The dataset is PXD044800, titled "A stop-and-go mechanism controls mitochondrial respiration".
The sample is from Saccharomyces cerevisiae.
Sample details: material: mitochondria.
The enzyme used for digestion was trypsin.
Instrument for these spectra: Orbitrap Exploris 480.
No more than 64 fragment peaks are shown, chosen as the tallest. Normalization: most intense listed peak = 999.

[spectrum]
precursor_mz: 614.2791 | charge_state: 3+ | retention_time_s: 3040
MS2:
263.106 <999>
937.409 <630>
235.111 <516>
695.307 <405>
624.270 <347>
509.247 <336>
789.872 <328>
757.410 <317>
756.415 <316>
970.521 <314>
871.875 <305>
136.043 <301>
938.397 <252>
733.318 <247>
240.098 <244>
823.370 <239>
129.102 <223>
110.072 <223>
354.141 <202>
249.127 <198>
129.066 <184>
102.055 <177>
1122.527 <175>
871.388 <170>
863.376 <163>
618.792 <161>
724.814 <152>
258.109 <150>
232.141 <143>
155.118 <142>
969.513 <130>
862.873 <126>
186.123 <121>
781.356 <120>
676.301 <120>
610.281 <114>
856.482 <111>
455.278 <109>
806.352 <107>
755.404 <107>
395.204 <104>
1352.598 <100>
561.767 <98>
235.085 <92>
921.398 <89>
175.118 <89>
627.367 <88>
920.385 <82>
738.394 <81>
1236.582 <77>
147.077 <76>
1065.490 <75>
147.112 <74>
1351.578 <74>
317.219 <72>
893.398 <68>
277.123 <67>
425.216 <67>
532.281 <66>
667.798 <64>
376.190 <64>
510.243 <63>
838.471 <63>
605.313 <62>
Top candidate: VM[+31.9898]LNDNGKNQADNYGR
Confidence: high
Mods: dioxidation on M2; Chemical formula: C73H117N25O29S; Error: -0.8 ppm; Intensity explained: 58%; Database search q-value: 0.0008; From protein: Mitochondrial inner membrane m-AAA protease component YTA12 (YTA12, P40341); Position in protein: 234-249; Taxon: Saccharomyces cerevisiae; Precursor neutral mass: 1839.815 Da; Order not fixed by the main ion series: none
Labelled peaks:
mz,ion
175.118,y1
232.141,y2
395.204,y3
509.247,y4
624.270,y5
695.307,y6
823.370,y7
937.409,y8
1065.490,y9
1122.527,y10
561.767,y10^2+
1236.582,y11
618.792,y11^2+
1351.578,y12
676.301,y12^2+
733.318,y13^2+
789.872,y14^2+
871.388,y15^2+
263.106,b2
376.190,b3
806.352,y7-NH3
920.385,y8-NH3
610.281,y11-NH3^2+
667.798,y12-NH3^2+
724.814,y13-NH3^2+
781.356,y14-NH3^2+
862.873,y15-NH3^2+
235.111,a2
186.123,internal-GK
249.127,internal-M[+31.9898]L-CO
277.123,internal-M[+31.9898]L
863.376,y15-NH3^2+ iso1